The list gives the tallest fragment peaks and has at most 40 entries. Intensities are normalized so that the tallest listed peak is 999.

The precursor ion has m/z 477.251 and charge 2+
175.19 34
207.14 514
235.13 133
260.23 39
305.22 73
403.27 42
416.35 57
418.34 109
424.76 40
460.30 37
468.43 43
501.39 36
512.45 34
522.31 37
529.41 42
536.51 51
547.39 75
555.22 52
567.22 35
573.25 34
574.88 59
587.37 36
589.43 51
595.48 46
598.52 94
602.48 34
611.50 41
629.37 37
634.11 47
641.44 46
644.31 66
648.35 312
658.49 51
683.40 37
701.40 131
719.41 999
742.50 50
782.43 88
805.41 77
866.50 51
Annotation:
| m/z | ion |
|---|---|
| 207.14 | a2 |
| 235.13 | b2 |
| 305.22 | y3 |
| 418.34 | y4 |
| 529.41 | y5-H2O |
| 547.39 | y5 |
| 648.35 | y6 |
| 701.40 | y7-H2O |
| 719.41 | y7 |
| 866.50 | y8 |
Putative peptide: SFATELGTK
Estimated probability: 0.99
Other possibilities: none
Share of listed intensity explained: 63%
Cleavages seen: 6 of 8
Precursor neutral mass: 952.487 Da

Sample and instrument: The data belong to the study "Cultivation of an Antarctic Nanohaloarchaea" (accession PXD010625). Sample details: run type: fraction series; organism: Candidatus Nanohaloarchaeum antarcticus with Halorubrum lacusprofundi (enrichment co-culture); material: cells (whole cell protein extract); extract: SDS-PAGE gel slice, in-gel trypsin digest; fraction: gel slice below 52 kDa. Digested with trypsin. MS/MS acquired on Orbitrap Fusion Lumos. Fragments were measured at unit resolution, so match them within 0.5 m/z.